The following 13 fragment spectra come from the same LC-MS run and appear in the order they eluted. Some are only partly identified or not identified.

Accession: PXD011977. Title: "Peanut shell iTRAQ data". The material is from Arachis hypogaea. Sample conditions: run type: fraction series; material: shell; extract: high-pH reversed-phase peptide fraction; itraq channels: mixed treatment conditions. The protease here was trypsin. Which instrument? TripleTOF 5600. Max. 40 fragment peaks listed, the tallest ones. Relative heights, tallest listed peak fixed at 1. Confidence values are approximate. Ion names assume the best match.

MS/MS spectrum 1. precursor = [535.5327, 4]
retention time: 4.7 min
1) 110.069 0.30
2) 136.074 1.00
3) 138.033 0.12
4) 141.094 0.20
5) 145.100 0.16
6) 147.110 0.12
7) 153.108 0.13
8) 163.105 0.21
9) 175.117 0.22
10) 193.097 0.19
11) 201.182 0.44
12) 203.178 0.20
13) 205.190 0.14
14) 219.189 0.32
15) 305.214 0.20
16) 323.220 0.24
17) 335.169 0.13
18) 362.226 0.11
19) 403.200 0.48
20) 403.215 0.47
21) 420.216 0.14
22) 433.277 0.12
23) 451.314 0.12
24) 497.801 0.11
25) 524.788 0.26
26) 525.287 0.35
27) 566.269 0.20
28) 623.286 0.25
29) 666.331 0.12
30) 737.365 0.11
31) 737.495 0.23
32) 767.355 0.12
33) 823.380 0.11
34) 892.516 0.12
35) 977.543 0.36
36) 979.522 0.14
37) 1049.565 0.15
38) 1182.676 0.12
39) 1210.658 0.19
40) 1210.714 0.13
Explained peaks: 175.12 y1, 403.20 y4-NH3, 420.22 y4, 524.79 b8²⁺, 525.29 b8²⁺ isotope, 737.37 y17²⁺, 823.38 y9, 977.54 b7
Hits:
- [+304.2054]-RSDSGLGAPPASASASASSR with an M+3 precursor (50%)

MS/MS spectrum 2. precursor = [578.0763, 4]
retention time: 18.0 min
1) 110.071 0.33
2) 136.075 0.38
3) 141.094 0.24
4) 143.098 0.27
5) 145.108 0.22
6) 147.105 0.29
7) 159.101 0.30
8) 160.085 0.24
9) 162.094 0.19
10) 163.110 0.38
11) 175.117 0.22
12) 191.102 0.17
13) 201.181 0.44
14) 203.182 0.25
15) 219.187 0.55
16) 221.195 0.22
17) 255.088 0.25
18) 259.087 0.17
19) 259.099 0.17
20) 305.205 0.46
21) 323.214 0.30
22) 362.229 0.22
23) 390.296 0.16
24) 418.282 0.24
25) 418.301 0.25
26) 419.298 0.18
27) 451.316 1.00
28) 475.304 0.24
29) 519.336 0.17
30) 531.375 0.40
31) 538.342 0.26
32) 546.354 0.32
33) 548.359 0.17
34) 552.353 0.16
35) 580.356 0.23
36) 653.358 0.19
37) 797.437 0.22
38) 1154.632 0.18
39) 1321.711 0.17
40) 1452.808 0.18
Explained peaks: none made
Hits: unknown

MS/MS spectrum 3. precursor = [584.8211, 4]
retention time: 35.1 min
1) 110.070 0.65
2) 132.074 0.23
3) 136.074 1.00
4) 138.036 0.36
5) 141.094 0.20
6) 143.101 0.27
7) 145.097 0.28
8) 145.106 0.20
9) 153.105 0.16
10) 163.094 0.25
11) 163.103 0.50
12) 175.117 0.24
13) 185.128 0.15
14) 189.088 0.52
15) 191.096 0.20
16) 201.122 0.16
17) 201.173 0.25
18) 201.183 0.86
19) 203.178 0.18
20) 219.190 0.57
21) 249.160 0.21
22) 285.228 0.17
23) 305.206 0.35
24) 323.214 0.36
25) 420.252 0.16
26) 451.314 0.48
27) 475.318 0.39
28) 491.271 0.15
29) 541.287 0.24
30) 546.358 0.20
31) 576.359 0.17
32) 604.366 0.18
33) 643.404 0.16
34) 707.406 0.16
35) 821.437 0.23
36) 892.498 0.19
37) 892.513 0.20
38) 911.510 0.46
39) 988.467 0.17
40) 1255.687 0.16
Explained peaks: 110.07 imm. H, 136.07 imm. Y, 175.12 y1, 541.29 y5, 988.47 y9
Hits:
- K[+304.2054]LAGLADLYVNDAFGTAHR (20%)
- [+304.2054]-KLAGLADLYVNDAFGTAHR (10%)
The fragments leave the site open.

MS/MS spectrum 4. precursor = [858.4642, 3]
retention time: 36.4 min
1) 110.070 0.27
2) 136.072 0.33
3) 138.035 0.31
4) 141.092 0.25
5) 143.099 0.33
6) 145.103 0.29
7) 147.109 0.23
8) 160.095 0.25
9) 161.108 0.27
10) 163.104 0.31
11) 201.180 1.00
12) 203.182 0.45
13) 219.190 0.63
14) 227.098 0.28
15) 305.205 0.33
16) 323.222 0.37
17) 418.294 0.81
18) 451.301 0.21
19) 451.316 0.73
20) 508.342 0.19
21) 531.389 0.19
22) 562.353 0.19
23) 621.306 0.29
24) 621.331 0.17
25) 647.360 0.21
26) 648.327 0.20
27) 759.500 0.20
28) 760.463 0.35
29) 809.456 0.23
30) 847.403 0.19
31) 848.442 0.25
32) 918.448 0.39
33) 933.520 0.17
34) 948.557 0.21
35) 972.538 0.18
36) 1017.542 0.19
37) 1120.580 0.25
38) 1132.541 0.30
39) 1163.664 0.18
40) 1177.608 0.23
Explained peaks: 110.07 imm. H, 418.29 b1, 451.32 y1, 508.34 y2, 531.39 b2, 759.50 b4
Hits:
- [+304.2054]-IIIDTYGGWGAHGGGAFSGK[+304.2054] with an M+1 precursor (55%)

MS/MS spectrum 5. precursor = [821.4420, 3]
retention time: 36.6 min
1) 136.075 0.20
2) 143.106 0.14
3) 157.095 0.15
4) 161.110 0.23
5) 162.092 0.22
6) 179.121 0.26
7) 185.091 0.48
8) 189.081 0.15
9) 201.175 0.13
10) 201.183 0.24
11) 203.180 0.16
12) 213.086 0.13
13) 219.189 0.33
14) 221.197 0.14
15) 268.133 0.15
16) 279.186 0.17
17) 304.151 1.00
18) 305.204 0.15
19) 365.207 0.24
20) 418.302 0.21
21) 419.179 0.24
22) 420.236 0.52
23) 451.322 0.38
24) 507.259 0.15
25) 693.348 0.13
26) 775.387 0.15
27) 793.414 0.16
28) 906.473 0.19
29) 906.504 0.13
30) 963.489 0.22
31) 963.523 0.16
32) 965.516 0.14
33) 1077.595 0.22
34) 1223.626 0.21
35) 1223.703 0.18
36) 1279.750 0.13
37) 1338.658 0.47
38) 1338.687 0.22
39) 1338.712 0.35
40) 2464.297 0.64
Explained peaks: 136.08 imm. Y, 451.32 y1
Hits:
- [+304.2054]-EGNDLYREMIESGVIK[+304.2054] with an M+1 precursor (30%)
- [+304.2054]-EGN[+0.9840]DLYREMIESGVIK[+304.2054] (15%)
- [+304.2054]-RSSELSSAERQEISM[+15.9949]K[+304.2054] (15%)

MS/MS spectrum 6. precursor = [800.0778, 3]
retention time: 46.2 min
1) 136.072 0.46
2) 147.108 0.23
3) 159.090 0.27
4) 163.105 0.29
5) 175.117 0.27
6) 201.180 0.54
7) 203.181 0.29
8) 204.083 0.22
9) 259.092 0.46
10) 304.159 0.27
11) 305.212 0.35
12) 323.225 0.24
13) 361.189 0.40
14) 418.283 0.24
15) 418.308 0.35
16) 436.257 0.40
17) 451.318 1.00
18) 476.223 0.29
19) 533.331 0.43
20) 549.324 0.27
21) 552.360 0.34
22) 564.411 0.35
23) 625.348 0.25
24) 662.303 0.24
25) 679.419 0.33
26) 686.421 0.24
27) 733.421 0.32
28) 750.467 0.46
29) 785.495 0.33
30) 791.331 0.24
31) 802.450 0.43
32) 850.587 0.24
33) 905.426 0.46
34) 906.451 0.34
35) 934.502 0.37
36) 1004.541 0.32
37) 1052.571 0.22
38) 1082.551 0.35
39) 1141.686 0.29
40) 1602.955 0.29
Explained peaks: 175.12 y1, 304.16 y2, 305.21 tag ion, 361.19 y3, 436.26 b1, 905.43 y9, 1082.55 b7
Hits:
- [+304.2054]-MISTSEEIAQVGTISAN[+0.9840]GER (60%)

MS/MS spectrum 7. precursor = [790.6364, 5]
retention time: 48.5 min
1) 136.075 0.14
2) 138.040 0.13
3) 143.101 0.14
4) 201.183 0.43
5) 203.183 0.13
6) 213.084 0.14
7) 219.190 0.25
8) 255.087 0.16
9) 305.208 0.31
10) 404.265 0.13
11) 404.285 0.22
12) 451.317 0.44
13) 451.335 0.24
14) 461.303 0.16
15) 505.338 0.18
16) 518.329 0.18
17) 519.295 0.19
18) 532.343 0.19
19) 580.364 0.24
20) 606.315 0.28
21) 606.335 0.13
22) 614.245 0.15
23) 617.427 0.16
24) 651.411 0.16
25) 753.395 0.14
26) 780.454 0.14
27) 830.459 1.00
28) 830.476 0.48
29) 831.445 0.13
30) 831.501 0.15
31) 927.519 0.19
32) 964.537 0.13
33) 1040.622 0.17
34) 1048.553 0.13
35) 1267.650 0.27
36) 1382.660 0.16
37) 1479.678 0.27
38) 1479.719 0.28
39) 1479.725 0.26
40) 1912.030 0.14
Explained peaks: 404.29 b1, 461.30 b2, 518.33 b3, 519.30 y5, 606.32 y6, 753.40 y7, 830.46 b6, 927.52 b7, 1040.62 b8, 1048.55 y18²⁺, 1267.65 y13, 1382.66 y14, 1479.72 y15, 1912.03 y16
Hits:
- [+304.2054]-VGGPTNPLLADGGLSTVIAK[+304.2054]PN[+0.9840]GASGELFSSSLGR (85%)

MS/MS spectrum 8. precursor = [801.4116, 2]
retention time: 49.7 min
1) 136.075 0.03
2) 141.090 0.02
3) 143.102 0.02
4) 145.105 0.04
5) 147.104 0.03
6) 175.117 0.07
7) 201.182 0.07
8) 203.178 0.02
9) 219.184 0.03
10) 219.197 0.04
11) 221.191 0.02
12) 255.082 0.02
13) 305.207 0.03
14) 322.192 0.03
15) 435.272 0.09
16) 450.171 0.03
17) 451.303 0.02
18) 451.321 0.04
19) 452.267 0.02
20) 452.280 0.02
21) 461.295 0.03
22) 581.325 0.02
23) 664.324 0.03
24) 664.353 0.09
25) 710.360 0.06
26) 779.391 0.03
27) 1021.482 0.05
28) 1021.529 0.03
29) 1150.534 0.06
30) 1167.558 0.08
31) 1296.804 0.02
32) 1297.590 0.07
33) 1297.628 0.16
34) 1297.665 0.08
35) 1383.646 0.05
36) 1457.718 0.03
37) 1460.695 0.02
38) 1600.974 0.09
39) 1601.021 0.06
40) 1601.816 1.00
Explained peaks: 175.12 y1, 322.19 y2, 435.27 y3, 452.28 b1, 581.33 b2, 664.35 y5, 710.36 b3, 1021.48 y8, 1150.53 y9, 1167.56 b7, 1601.82 p
Hits:
- [+304.2054]-FEELN[+0.9840]NDLFR (85%)
- [+304.2054]-FEELNN[+0.9840]DLFR (10%)
The fragments leave the site open.

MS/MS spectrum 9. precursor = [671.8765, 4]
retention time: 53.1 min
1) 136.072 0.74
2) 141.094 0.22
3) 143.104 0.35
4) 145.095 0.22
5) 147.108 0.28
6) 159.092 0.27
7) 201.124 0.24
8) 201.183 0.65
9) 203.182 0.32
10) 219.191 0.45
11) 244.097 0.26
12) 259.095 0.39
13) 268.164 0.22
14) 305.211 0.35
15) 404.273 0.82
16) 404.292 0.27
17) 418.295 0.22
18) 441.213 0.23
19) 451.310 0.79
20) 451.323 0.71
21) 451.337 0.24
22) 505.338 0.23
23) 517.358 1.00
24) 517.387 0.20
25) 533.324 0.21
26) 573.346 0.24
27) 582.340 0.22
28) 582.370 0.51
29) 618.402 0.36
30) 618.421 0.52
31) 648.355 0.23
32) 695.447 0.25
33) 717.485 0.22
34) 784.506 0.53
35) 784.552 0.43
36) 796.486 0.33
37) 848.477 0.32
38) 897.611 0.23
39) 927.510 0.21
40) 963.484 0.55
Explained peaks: 305.21 tag ion, 451.32 y1, 517.36 b2, 582.37 y2, 695.45 y3, 796.49 y4, 897.61 b6
Hits:
- [+304.2054]-VLPGLLGGSADLASSN[+0.9840]MTLMK[+304.2054] (40%)
- [+304.2054]-VLPGLLGGSADLASSNMTLMK[+304.2054] with an M+1 precursor (40%)
Deamidation and a 13C precursor both add about 1 Da.

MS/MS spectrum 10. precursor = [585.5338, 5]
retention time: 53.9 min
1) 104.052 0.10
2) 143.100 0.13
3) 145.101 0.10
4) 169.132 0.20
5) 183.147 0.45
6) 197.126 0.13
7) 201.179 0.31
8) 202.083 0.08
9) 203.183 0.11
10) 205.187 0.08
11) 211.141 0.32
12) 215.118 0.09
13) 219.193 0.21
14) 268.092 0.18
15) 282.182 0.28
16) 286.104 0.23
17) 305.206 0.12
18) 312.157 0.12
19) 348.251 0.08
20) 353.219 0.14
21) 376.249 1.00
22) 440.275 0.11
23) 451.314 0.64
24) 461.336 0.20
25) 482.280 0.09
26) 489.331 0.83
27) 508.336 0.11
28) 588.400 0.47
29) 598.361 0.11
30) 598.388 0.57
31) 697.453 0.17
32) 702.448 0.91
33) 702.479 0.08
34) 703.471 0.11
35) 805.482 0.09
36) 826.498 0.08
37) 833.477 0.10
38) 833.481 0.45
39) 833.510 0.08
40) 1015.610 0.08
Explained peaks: 104.05 imm. M, 202.08 int NS, 282.18 int PIA, 312.16 int N[+0.9840]PV, 348.25 a1, 353.22 int PIAA, 376.25 b1, 451.31 y1, 461.34 a2, 489.33 b2, 588.40 b3, 598.39 y2, 697.45 y3, 702.45 b4, 826.50 y4, 833.48 b5
Hits:
- [+304.2054]-ALVNMISN[+0.9840]PVNSTVPIAAEVFK[+304.2054] (40%)
- [+304.2054]-ALVNMISNPVN[+0.9840]STVPIAAEVFK[+304.2054] (30%)
- [+304.2054]-ALVNMISNPVNSTVPIAAEVFK[+304.2054] with an M+1 precursor (20%)
Deamidation and a 13C precursor both add about 1 Da.

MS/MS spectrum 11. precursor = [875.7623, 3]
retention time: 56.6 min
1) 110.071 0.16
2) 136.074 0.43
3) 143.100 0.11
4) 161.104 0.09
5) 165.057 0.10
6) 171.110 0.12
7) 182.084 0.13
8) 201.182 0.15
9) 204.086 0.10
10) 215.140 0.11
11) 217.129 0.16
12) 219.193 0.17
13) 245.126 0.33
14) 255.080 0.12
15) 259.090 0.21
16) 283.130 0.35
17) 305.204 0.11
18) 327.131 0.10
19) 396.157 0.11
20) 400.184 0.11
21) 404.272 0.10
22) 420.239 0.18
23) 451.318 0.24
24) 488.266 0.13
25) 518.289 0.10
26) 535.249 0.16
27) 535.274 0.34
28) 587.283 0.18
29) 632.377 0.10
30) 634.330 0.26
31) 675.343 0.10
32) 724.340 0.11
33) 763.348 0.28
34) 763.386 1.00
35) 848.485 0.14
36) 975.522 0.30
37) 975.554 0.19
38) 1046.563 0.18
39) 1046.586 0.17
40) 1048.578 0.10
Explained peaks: 136.07 imm. Y, 182.08 y1, 215.14 int IT, 283.13 y2, 327.13 int NDP, 396.16 y3-H2O, 400.18 int AVND, 420.24 b1, 535.27 b2, 634.33 b3, 763.39 b4, 975.52 b6, 1046.56 b7
Hits:
- [+304.2054]-DDVELVAVNDPFITTDYMTY (90%)

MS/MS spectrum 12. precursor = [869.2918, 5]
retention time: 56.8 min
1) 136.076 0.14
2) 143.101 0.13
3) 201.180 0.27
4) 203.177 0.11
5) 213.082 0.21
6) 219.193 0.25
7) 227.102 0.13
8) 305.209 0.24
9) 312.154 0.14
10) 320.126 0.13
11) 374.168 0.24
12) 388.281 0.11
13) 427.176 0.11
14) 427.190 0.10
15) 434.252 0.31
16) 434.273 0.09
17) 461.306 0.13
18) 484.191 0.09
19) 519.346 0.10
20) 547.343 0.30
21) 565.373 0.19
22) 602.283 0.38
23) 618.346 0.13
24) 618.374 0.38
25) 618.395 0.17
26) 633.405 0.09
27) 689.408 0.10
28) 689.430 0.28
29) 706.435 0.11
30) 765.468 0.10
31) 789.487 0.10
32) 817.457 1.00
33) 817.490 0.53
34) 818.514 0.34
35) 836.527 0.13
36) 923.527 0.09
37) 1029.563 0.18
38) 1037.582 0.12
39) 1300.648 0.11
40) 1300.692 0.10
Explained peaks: 305.21 tag ion, 312.15 int PDV, 374.17 int PEF, 427.18 int PDVD, 434.25 b1, 519.35 a2, 547.34 b2, 618.37 b3, 689.41 b4, 765.47 y4, 817.46 b5, 818.51 y5-H2O, 836.53 y5, 923.53 y6, 1029.56 b7, 1037.58 y7, 1300.65 b10
Hits:
- [+304.2054]-ELAAQPDVDGFLVGGASLK[+304.2054]PEFIDIINSATVK[+304.2054]N with an M+1 precursor (90%)

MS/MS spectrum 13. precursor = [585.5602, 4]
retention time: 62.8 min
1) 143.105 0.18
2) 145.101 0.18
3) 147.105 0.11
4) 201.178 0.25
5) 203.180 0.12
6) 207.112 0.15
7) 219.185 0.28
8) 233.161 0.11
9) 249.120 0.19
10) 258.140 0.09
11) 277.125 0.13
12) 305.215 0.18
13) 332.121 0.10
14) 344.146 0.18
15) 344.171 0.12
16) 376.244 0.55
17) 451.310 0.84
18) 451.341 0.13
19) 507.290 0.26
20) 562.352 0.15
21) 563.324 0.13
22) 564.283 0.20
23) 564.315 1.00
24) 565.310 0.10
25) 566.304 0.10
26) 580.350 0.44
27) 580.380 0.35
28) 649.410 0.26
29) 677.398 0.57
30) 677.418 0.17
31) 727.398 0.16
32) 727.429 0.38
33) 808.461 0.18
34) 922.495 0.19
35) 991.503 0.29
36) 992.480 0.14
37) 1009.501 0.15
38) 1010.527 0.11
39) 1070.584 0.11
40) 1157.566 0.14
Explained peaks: 305.22 tag ion, 344.15 int IN[+0.9840]D, 376.24 b1, 451.31 y1, 507.29 b2, 562.35 y2-H2O, 563.32 y2-NH3, 564.32 b3, 580.35 y2, 677.40 b4, 727.43 y3, 922.50 b6, 991.50 b7-H2O, 992.48 b7-NH3, 1009.50 b7, 1070.58 y6
Hits:
- [+304.2054]-AMGIMNSFIN[+0.9840]DIFEK[+304.2054] (80%)
- [+304.2054]-AMGIMNSFINDIFEK[+304.2054] with an M+1 precursor (10%)